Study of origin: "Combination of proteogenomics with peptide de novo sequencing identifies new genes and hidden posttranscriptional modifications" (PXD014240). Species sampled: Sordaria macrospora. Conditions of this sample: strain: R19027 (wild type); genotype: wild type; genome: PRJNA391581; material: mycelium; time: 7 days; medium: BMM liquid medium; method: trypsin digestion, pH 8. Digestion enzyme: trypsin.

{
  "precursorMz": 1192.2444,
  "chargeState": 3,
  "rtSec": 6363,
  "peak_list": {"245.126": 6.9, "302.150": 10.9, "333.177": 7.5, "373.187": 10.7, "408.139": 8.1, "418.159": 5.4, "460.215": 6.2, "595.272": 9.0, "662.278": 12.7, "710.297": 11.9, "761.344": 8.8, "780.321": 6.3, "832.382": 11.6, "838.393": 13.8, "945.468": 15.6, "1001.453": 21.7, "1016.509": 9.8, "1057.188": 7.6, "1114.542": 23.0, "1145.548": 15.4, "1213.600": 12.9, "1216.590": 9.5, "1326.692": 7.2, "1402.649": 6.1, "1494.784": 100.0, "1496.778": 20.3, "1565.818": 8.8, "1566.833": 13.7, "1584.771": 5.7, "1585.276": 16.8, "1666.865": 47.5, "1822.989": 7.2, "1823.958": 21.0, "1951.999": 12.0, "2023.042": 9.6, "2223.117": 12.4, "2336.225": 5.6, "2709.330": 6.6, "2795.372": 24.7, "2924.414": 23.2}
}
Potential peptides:
1. DEYPFGASSDVALAEAEGVTAPAIVLYKDFDEGK (confidence 99%)
Elemental formula: C161H240N36O56; Monoisotopic mass: 3573.7039 Da; Precursor error: +2.1 ppm; Intensity explained: 65%; Cleavages seen: 16 of 33; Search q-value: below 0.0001; From protein: Protein disulfide-isomerase (SMACR_00384, A0A8S8ZR77); Position in protein: 173-206; Protein's organism: Sordaria macrospora; Observed mass: 3573.711 Da
Fragment matches:
1494.784 y13
1666.865 y15
2795.372 y27
1114.542 y9
1001.453 y8
838.393 y7
1566.833 y14 iso1
1213.600 y10
2223.117 y21
1951.999 y18
710.297 y6
302.150 internal PFG
373.187 internal PFGA
2023.042 y19
595.272 y5
1565.818 y14
408.139 b3
333.177 y3
1326.692 y11
245.126 internal PF
780.321 b7
460.215 internal PFGAS